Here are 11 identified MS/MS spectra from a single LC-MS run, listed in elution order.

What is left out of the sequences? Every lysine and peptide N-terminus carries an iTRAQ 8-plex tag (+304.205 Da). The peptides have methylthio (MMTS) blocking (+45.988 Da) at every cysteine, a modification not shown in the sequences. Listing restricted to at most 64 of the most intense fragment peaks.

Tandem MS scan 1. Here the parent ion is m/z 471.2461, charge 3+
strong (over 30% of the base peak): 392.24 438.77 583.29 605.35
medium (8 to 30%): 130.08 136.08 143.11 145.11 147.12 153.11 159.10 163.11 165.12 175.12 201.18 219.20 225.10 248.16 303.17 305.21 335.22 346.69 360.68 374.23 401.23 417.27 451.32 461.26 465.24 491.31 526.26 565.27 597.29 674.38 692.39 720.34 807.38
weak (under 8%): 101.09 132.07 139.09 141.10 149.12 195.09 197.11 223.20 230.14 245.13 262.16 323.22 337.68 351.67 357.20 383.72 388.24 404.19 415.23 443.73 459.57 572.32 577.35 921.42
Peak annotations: y(1) +R at 175.12, y(4) +TYS at 526.26, y(5) +G at 583.29, y(6) +H at 720.34, y(6)^2+ at 360.68, y(7) +S at 807.38, y(7)^2+ at 404.19, y(8) +N at 921.42, b(1) +S at 392.24, b(2) +V at 491.31, b(3) +N at 605.35, b(4) +S at 692.39, b(5)^2+ +H at 415.23, y(2)-NH3 at 245.13, y(5)-H2O at 565.27, y(6)-H2O^2+ at 351.67, b(4)-H2O at 674.38, a(3) at 577.35, precursor-H2O^3+ at 465.24, int(HG) at 195.09, Y immonium at 136.08, tag ion at 305.21
Call: SVNSHGTYSR
Chance of being right: 0.99
Competing matches: none

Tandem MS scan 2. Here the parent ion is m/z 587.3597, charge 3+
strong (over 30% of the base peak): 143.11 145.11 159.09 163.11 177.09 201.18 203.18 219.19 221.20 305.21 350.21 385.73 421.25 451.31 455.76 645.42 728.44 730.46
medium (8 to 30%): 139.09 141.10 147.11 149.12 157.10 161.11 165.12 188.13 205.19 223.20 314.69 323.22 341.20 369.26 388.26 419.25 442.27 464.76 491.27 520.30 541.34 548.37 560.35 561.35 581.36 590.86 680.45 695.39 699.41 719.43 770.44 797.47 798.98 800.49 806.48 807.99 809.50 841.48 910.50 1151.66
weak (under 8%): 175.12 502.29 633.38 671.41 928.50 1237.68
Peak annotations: y(1) +K at 451.31, y(3) +DE at 695.39, y(6)^2+ +TIK at 671.41, b(1) +N at 419.25, b(2) +T at 520.30, b(3) +I at 633.38, b(5)^2+ +KD at 590.86, b(2)-H2O at 502.29, precursor-H2O^3+ at 581.36, tag ion at 305.21
Call: NTIKDEK
Chance of being right: 0.90
Competing matches: none

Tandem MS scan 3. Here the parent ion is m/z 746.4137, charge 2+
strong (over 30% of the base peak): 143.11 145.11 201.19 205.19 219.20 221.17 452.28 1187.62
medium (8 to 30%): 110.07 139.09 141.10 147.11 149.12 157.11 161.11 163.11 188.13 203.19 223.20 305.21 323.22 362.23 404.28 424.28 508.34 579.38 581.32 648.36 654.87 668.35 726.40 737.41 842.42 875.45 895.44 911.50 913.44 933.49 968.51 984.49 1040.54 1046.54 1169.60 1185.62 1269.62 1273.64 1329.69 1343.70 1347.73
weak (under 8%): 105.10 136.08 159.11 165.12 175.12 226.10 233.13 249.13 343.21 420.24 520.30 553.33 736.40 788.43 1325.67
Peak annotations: y(2) +GK at 508.34, y(3) +A at 579.38, y(7) at 911.50, y(8) +E at 1040.54, b(1) +F at 452.28, b(2) +E at 581.32, b(3) +S at 668.35, b(5) +SS at 842.42, b(6) +A at 913.44, b(7) +A at 984.49, b(6)-H2O at 895.44, a(1) at 424.28, a(2) at 553.33, precursor-H2O^2+ at 737.41, tag ion at 305.21
Call: FESSSAAGK
Chance of being right: 0.99
Competing matches: none

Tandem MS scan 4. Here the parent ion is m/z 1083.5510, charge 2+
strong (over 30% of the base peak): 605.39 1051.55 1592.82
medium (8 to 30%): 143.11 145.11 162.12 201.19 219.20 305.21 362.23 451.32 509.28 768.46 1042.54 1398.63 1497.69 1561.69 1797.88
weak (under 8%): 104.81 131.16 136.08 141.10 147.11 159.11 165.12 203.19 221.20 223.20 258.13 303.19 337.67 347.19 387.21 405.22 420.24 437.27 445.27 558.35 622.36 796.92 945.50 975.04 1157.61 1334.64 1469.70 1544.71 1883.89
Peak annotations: y(1) +K at 451.32, y(3) +PG at 605.39, y(4) +Y at 768.46, y(8) at 1157.61, b(1) +G at 362.23, b(3) +M[Oxidation]I at 622.36, b(11) at 1398.63, b(12) +Y at 1561.69, y(11)-H2O at 1469.70, b(2)-CH4SO at 445.27, b(3)-CH4SO at 558.35, b(7)-CH4SO at 945.50, b(11)-CH4SO at 1334.64, b(12)-NH3 at 1544.71, precursor-CH4SO^2+ at 1051.55, Y immonium at 136.08, tag ion at 305.21
Call: GM[Oxidation]IGSNESSTNYPGK
Chance of being right: 0.90
Competing matches: none

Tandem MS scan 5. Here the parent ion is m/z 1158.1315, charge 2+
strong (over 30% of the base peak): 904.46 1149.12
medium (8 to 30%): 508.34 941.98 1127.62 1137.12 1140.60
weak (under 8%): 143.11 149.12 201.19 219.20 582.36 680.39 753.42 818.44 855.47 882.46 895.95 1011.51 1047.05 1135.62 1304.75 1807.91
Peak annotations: y(2) +GK at 508.34, y(4) +GD at 680.39, y(9) at 1304.75, b(3) +YRE at 753.42, b(4) +E at 882.46, b(5) +E at 1011.51, b(10)^2+ at 818.44, b(12) +GD at 1807.91, b(12)^2+ at 904.46, b(12)-NH3^2+ at 895.95, precursor-H2O^2+ at 1149.12
Call: YREEELQNLRGDGK
Chance of being right: 0.90
Competing matches: none

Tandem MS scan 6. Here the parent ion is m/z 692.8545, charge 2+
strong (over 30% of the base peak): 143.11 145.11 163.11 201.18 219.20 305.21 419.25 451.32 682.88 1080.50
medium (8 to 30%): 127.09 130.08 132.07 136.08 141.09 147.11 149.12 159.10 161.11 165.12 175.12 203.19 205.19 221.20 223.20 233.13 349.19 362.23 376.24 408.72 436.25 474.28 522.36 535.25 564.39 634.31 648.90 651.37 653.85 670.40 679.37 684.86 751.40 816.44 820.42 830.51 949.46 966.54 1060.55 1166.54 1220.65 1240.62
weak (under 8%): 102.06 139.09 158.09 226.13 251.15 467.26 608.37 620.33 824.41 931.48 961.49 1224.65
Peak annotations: y(1) +R at 175.12, y(3) +SS at 349.19, y(5) +GE at 535.25, y(6) +V at 634.31, y(8) +SV at 820.42, y(9) +E at 949.46, b(1) +M at 436.25, b(4) +ESV at 751.40, y(1)-NH3 at 158.09, tag ion at 305.21
Call: MESVVGESSR
Chance of being right: 0.90
Competing matches: none

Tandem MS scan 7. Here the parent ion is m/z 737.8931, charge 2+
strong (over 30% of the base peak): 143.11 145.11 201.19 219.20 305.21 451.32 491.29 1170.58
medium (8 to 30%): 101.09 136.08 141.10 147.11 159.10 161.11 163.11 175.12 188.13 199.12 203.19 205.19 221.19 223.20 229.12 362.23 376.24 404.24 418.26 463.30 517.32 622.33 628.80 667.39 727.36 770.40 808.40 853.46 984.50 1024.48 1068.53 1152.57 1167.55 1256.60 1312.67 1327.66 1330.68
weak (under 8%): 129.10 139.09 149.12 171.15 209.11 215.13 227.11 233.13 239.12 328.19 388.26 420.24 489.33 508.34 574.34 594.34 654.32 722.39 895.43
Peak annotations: y(1) +K at 451.32, y(3) +SE at 667.39, y(5) +GE at 853.46, y(6) +M at 984.50, b(1) +W at 491.29, b(2) +M at 622.33, b(4) +GE at 808.40, b(5) +S at 895.43, b(6) +E at 1024.48, a(1) at 463.30, a(2) at 594.34, tag ion at 305.21
Call: WMGESEK
Chance of being right: 0.99
Competing matches: none

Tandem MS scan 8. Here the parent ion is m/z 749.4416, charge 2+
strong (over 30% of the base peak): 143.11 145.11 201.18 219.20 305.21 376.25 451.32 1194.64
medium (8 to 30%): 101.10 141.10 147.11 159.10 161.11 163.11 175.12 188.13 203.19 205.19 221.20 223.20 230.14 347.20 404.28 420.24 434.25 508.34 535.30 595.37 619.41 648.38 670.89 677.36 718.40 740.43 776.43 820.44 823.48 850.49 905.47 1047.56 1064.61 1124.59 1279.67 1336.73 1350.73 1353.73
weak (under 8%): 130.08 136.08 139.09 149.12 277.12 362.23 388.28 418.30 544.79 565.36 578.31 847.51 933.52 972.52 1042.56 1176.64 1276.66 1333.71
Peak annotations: y(1) +K at 451.32, y(2) +N at 565.36, y(5) +GDL at 850.49, y(7) +TL at 1064.61, b(1) +E at 434.25, b(2) +T at 535.30, b(3) +L at 648.38, b(5) +GD at 820.44, b(6) +L at 933.52, b(7) +N at 1047.56, precursor-H2O^2+ at 740.43, tag ion at 305.21
Call: ETLGDLNK
Chance of being right: 0.99
Competing matches: none

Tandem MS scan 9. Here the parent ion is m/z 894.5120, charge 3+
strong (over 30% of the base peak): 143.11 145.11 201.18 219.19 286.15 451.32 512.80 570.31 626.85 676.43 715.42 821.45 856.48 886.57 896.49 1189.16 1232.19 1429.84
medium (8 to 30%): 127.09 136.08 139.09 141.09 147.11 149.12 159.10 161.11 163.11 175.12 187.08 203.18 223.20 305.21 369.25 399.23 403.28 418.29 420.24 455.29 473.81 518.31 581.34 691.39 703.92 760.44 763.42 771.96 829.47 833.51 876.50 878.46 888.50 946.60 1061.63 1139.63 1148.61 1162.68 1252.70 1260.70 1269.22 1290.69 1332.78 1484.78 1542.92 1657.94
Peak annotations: y(1) +R at 175.12, y(4) +EKP at 833.51, y(5) +I at 946.60, y(5)^2+ at 473.81, y(6) +D at 1061.63, y(7) +T at 1162.68, y(9) +GL at 1332.78, y(10) +P at 1429.84, y(10)^2+ at 715.42, y(11) +L at 1542.92, y(11)^2+ at 771.96, y(12) +D at 1657.94, y(12)^2+ at 829.47, b(3)^2+ +KGD at 455.29, b(4)^2+ +D at 512.80, b(5) +D at 1139.63, b(5)^2+ at 570.31, b(6) +L at 1252.70, b(6)^2+ at 626.85, b(9)^2+ +PGL at 760.44, precursor-H2O^3+ at 888.50, tag ion at 305.21
Call: KGDDDLPGLTDIEKPR
Chance of being right: 0.99
Competing matches: none

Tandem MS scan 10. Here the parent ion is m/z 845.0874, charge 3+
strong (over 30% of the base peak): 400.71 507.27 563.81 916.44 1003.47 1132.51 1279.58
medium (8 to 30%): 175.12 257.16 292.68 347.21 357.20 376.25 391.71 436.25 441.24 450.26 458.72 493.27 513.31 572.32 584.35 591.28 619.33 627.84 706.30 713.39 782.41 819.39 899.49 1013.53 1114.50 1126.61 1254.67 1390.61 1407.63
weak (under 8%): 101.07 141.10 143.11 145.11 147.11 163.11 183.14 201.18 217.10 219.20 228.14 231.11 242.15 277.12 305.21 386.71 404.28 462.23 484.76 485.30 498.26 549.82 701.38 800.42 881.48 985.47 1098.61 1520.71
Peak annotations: y(1) +R at 175.12, y(3) +TA at 347.21, y(4) +D at 462.23, y(5) +E at 591.28, y(6) +D at 706.30, y(7) +L at 819.39, y(8) +P at 916.44, y(8)^2+ at 458.72, y(9) +S at 1003.47, y(10) +E at 1132.51, y(11) +F at 1279.58, y(12) +Q at 1407.63, y(13) +L at 1520.71, b(1) +A at 376.25, b(2) +H at 513.31, b(2)^2+ at 257.16, b(3) +A at 584.35, b(3)^2+ at 292.68, b(4) +E at 713.39, b(4)^2+ at 357.20, b(5) +S at 800.42, b(5)^2+ at 400.71, b(6) +V at 899.49, b(7) +N at 1013.53, b(7)^2+ at 507.27, b(8) +L at 1126.61, b(8)^2+ at 563.81, b(9) +Q at 1254.67, b(9)^2+ at 627.84, b(10)^2+ +F at 701.38, y(9)-H2O at 985.47, y(10)-H2O at 1114.50, y(12)-NH3 at 1390.61, b(5)-H2O at 782.41, b(5)-H2O^2+ at 391.71, b(6)-H2O at 881.48, b(6)-H2O^2+ at 441.24, b(7)-H2O^2+ at 498.26, b(9)-NH3^2+ at 619.33, int(FE) at 277.12, tag ion at 305.21
Call: AHAESVNLQFESPLDEDTAR
Chance of being right: 0.99
Competing matches: none

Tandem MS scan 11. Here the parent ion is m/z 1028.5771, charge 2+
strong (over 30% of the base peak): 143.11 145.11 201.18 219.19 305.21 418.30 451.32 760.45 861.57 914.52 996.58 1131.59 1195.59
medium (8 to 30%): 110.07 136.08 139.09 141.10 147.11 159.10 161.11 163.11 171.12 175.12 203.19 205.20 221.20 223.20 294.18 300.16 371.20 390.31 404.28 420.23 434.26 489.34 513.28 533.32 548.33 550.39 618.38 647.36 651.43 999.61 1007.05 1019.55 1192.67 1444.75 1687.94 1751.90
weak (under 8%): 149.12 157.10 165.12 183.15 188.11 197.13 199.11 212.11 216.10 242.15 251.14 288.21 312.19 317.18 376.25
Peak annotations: y(1) +K at 451.32, y(2) +V at 550.39, y(3) +T at 651.43, y(5) +PL at 861.57, y(8) +SED at 1192.67, b(1) +I at 418.30, b(2) +A at 489.34, b(3) +E at 618.38, b(8) at 1195.59, b(8)-CH4SO at 1131.59, a(1) at 390.31, precursor-CH4SO^2+ at 996.58, precursor-H2O^2+ at 1019.55, int(PLT) at 312.19, tag ion at 305.21
Call: IAEM[Oxidation]VSEDPLTVK
Chance of being right: 0.99
Competing matches: none

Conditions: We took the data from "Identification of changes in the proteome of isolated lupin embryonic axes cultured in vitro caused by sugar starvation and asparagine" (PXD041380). Species listed for the study: Lupinus albus and Lupinus mutabilis. Sample details: material: embryonic axes; time: 96 h in vitro culture; medium: Heller medium. Proteolysis: trypsin. Measurements were performed with Q Exactive as the instrument.